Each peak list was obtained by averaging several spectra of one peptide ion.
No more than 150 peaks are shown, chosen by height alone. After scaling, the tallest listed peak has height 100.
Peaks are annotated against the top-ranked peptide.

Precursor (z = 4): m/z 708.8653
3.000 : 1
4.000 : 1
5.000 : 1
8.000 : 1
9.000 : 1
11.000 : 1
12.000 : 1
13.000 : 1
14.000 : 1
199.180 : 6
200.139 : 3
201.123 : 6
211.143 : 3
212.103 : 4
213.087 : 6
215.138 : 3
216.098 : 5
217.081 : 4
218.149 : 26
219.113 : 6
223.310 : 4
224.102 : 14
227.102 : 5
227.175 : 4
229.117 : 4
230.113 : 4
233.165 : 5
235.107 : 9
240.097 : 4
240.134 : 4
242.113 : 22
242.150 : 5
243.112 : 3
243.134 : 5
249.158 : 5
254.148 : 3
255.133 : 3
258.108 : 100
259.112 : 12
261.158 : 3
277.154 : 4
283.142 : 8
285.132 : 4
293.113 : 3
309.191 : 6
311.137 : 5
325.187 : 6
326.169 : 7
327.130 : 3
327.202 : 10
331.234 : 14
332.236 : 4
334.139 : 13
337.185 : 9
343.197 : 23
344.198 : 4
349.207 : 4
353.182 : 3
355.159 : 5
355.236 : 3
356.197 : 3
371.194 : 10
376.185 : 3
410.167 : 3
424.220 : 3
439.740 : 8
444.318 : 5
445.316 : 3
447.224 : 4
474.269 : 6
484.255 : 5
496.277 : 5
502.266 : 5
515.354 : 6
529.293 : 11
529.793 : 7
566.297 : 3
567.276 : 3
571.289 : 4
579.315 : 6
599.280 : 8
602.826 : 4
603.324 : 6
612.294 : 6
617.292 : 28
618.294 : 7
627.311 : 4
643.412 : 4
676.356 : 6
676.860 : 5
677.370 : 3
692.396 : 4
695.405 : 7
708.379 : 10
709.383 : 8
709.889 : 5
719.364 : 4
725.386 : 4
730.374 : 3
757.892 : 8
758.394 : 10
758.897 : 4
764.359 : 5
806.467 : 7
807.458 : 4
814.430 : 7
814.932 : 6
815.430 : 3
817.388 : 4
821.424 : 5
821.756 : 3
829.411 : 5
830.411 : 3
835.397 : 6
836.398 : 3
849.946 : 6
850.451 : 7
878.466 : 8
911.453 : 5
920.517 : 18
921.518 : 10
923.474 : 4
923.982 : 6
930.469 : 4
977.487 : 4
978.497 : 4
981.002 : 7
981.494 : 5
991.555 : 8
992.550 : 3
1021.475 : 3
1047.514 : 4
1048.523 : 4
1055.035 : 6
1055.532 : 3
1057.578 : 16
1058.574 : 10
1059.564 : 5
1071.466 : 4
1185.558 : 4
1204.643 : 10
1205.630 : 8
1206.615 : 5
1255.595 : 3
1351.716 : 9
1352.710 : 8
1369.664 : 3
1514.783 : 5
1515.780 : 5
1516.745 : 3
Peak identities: y2 (218.15); y3 (331.23); y4 (444.32); y5 (515.35); y6 (643.41); y7 (806.47); y8 (920.52); y9 (1057.58); y9(2+) (529.29); y10 (1204.64); y10(2+) (602.83); y11 (1351.72); y11(2+) (676.36); y12 (1514.78); y12(2+) (757.89); y13(2+) (814.43); y14(2+) (849.95); y15(2+) (923.47); y16(2+) (981.00); y21(3+) (821.42); b3 (258.11); b4 (371.19); b7 (612.29); b8 (725.39); y2-18 (200.14); y2-17 (201.12); b3-18 (240.10); b4-18 (353.18); a3 (230.11); a4 (343.20); int. LL-28 (199.18); int. IP (211.14); int. FA (219.11); int. PGS-18 (224.10); int. LL (227.18); int. LF-28 (233.17); int. PGS (242.11); int. LY-28 (249.16); int. LF (261.16); int. LY (277.15); int. YF-28 (283.14); int. FH (285.13); int. YF (311.14); int. DFA (334.14); int. LFD (376.19); int. FDF (410.17); int. LYF (424.22); int. DFAL (447.22); int. PGSLF (502.27); int. LYFF (571.29); int. PGSLFD (617.29); int. PGS M+1 (243.11); b3 M+1 (259.11); y3 M+1 (332.24); a4 M+1 (344.20); y4 M+1 (445.32); y9(2+) M+1 (529.79); int. PGSLFD M+1 (618.29); y11(2+) M+1 (676.86); y11(2+) M+2 (677.37); y12(2+) M+1 (758.39); y12(2+) M+2 (758.90); y7 M+1 (807.46); y13(2+) M+1 (814.93); y13(2+) M+2 (815.43); y21(3+) M+1 (821.76); y14(2+) M+1 (850.45); y8 M+1 (921.52); y15(2+) M+1 (923.98); y16(2+) M+1 (981.49); y9 M+1 (1058.57); y9 M+2 (1059.56); y10 M+1 (1205.63); y10 M+2 (1206.62); y11 M+1 (1352.71); y12 M+1 (1515.78)
Leading candidate: GEAIPGSLFDFALYFFHNYQALLAK, 99%
PTMs: none
Elemental formula: C138H194N30O35
Backbone bonds with an ion: 19 of 24
Source protein: Malate synthase A (aceB, P08997)
Residues: 181-205

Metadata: Sampled organism(s): Escherichia coli. Dissociation method: HCD.